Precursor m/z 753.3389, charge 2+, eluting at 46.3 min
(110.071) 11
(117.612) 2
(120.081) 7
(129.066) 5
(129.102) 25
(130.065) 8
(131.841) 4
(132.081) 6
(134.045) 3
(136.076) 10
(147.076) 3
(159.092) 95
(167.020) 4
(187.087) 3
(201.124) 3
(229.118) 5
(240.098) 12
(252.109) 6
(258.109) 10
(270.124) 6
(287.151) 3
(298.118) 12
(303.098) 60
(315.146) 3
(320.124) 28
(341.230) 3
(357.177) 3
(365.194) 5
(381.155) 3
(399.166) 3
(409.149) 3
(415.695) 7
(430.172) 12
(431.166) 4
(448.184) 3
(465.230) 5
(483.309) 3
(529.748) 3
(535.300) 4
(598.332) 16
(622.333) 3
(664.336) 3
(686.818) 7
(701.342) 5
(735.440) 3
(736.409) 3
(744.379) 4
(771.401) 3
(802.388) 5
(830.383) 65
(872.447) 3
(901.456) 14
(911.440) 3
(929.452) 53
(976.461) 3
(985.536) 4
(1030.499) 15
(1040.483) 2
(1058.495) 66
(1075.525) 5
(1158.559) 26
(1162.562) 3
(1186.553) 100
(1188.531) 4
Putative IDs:
#1 LARAADCEVEQWD - confident
Modifications: none | Chemical formula: C63H96N18O23S | Monoisotopic mass: 1504.6616 Da | Share of listed intensity explained: 71% | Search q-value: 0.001 | Protein's organism: Homo sapiens | Precursor neutral mass: 1504.663 Da | Stretches of unproven order: L1-R3
Matched peaks:
(110.071) 11 ?
(117.612) 2 ?
(120.081) 7 ?
(129.066) 5 ?
(129.102) 25 ?
(130.065) 8 ?
(131.841) 4 ?
(132.081) 6 ?
(134.045) 3 y1
(136.076) 10 ?
(147.076) 3 ?
(159.092) 95 Imm-W
(167.020) 4 ?
(187.087) 3 ?
(201.124) 3 int. EV-CO
(229.118) 5 int. EV
(240.098) 12 int. EQ-H2O
(252.109) 6 ?
(258.109) 10 int. EQ
(270.124) 6 ?
(287.151) 3 int. QW-CO
(298.118) 12 ?
(303.098) 60 ?
(315.146) 3 int. QW
(320.124) 28 y2
(341.230) 3 b3
(357.177) 3 int. VEQ
(365.194) 5 ?
(381.155) 3 ?
(399.166) 3 ?
(409.149) 3 ?
(415.695) 7 b8 2+
(430.172) 12 y3-H2O
(431.166) 4 ?
(448.184) 3 y3
(465.230) 5 b9 2+
(483.309) 3 b5
(529.748) 3 b10 2+
(535.300) 4 ?
(598.332) 16 b6
(622.333) 3 ?
(664.336) 3 ?
(686.818) 7 b12 2+
(701.342) 5 b7
(735.440) 3 ?
(736.409) 3 ?
(744.379) 4 ?
(771.401) 3 ?
(802.388) 5 a8
(830.383) 65 b8
(872.447) 3 ?
(901.456) 14 a9
(911.440) 3 b9-H2O
(929.452) 53 b9
(976.461) 3 ?
(985.536) 4 ?
(1030.499) 15 a10
(1040.483) 2 b10-H2O
(1058.495) 66 b10
(1075.525) 5 ?
(1158.559) 26 a11
(1162.562) 3 ?
(1186.553) 100 b11
(1188.531) 4 ?

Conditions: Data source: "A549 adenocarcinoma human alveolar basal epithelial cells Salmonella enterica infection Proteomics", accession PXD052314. Species in the dataset: Escherichia coli and Homo sapiens. The sample: strain: A549; material: cells. The spectra come from peptides that were not subjected to protease digestion. Acquired on Orbitrap Exploris 480 with HCD.